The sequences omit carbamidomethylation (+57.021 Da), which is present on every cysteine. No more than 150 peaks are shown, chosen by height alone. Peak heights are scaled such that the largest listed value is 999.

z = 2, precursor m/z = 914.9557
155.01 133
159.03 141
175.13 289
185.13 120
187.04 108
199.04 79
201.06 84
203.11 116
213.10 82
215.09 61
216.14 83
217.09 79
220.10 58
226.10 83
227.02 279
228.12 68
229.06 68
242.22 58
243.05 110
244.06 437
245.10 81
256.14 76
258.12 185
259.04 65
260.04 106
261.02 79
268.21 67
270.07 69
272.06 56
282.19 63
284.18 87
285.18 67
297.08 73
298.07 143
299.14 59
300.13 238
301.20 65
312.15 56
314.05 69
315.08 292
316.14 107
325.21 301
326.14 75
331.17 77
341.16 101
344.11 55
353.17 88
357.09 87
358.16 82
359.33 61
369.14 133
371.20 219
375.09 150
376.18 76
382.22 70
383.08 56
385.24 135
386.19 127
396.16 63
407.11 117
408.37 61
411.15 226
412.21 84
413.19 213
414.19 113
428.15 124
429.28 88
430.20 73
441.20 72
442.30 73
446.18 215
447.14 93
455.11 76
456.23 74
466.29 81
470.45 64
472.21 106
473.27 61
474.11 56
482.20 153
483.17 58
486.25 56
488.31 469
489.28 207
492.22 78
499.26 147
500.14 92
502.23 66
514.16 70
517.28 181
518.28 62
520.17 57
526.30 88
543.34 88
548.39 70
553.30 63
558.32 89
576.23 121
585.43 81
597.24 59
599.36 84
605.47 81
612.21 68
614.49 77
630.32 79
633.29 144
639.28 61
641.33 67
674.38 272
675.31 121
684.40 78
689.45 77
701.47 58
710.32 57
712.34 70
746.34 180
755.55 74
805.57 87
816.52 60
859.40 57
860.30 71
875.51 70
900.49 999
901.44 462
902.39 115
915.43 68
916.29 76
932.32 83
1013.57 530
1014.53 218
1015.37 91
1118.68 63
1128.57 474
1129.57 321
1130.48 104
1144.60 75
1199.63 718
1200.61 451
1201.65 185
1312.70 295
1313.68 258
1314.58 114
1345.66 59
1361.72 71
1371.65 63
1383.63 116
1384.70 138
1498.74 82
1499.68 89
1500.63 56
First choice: AMQDALADLPEWYGIK(+8) (prob. 99%)
Formula: C77[13C]6H125N17[15N]2O25S
Calculated mass: 1827.8957 Da
Backbone bonds with an ion: 13 of 15
Source protein: Leucine--tRNA ligase, mitochondrial (LARS2, Q15031)
Position in protein: 251-266
Order taken from the database: A1-M2, P10-E11
Fragment annotation: 155.01 y1 | 268.21 y2 | 325.21 y3 | 488.31 y4 | 674.38 y5 | 900.49 y7 | 1013.57 y8 | 1128.57 y9 | 1199.63 y10 | 1312.70 y11 | 1383.63 y12 | 1498.74 y13 | 203.11 b2 | 331.17 b3 | 446.18 b4 | 517.28 b5 | 630.32 b6 | 701.47 b7 | 185.13 b2-H2O | 314.05 b3-NH3 | 428.15 b4-H2O | 499.26 b5-H2O | 612.21 b6-H2O | 684.40 b7-NH3 | 175.13 a2 | 159.03 imm W | 489.28 y4 M+1 | 518.28 b5 M+1 | 675.31 y5 M+1 | 901.44 y7 M+1 | 1014.53 y8 M+1 | 1129.57 y9 M+1 | 1200.61 y10 M+1 | 1313.68 y11 M+1 | 1499.68 y13 M+1

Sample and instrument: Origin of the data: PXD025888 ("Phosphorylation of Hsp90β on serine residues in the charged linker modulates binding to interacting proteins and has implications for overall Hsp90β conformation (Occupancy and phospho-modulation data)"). The sample is from Homo sapiens. Instrument of acquisition: Orbitrap Fusion. Expect fragment mass errors of up to 0.5 m/z.